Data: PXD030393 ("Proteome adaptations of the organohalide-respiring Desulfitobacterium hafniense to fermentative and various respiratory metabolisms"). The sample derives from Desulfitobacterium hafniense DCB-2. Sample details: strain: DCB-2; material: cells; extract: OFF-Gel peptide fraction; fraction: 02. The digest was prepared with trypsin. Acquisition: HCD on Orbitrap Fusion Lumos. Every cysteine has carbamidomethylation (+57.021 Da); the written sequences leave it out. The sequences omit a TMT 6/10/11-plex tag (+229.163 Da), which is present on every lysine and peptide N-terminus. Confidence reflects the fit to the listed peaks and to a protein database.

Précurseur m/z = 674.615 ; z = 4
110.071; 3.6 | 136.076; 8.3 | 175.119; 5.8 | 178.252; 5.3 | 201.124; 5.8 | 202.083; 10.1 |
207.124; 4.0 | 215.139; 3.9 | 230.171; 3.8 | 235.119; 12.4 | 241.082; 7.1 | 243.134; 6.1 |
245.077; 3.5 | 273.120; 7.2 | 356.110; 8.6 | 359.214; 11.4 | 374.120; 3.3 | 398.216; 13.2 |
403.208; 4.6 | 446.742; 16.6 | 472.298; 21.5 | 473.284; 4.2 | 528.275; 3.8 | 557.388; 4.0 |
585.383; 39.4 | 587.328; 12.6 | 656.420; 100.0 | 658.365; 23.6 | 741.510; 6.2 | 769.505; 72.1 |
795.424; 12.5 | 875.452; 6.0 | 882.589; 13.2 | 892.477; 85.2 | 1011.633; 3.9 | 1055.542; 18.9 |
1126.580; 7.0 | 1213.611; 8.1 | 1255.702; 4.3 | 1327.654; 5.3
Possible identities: {"ELLALIEEDLNSAYPHANGVAAR": "near certain, 99%"}
Mods: only the fixed ones | Chemical formula: C116[13C]4H192N31[15N]O38 | Theoretical neutral mass: 2694.4180 Da | Intensity explained: 96% | Cleavages seen: 18 of 22 | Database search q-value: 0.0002 | Protein match: Rubredoxin-type Fe(Cys)4 protein (Dhaf_2234, B8FSQ6) | Location: 124-146 | Taxon: Desulfitobacterium hafniense
Marked peaks:
110.071; 3.6 <imm(H)> | 136.076; 8.3 <imm(Y)> | 175.119; 5.8 <y1> | 178.252; 5.3 <?> | 201.124; 5.8 <?> | 202.083; 10.1 <internal NS> |
207.124; 4.0 <internal PH-CO> | 215.139; 3.9 <internal IE-CO> | 230.171; 3.8 <whole tag> | 235.119; 12.4 <internal PH> | 241.082; 7.1 <?> | 243.134; 6.1 <internal IE> |
245.077; 3.5 <internal ED> | 273.120; 7.2 <internal NSA> | 356.110; 8.6 <internal EED-H2O> | 359.214; 11.4 <b1> | 374.120; 3.3 <internal EED> | 398.216; 13.2 <y8 2+> |
403.208; 4.6 <?> | 446.742; 16.6 <y9 2+> | 472.298; 21.5 <b2> | 473.284; 4.2 <y5> | 528.275; 3.8 <y10 2+> | 557.388; 4.0 <a3> |
585.383; 39.4 <b3> | 587.328; 12.6 <y6> | 656.420; 100.0 <b4> | 658.365; 23.6 <y7> | 741.510; 6.2 <a5> | 769.505; 72.1 <b5> |
795.424; 12.5 <y8> | 875.452; 6.0 <y9-NH3> | 882.589; 13.2 <b6> | 892.477; 85.2 <y9> | 1011.633; 3.9 <b7> | 1055.542; 18.9 <y10> |
1126.580; 7.0 <y11> | 1213.611; 8.1 <y12> | 1255.702; 4.3 <b9> | 1327.654; 5.3 <y13>